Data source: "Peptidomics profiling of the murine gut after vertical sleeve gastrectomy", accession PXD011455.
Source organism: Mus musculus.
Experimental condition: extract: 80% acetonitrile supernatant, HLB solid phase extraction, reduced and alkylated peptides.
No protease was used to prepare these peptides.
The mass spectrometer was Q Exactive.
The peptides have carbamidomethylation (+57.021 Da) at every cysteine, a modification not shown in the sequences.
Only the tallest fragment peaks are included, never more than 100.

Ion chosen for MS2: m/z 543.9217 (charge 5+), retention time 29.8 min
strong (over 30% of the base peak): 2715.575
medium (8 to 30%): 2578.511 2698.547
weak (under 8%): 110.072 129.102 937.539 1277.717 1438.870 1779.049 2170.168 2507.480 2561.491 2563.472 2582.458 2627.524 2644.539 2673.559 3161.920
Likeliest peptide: HAKRVTIMPKDIQLARRIRGERA
Probability correct: 0.60
Precursor neutral mass: 2714.572 Da
Assigned peaks: 1438.870 -> y12 | 1779.049 -> y15 +PKD | 2507.480 -> y21 | 2578.511 -> y22 +A | 937.539 -> b8 | 1277.717 -> b11 +PKD | 2561.491 -> y22-17 | 2715.575 -> precursor | 110.072 -> H immonium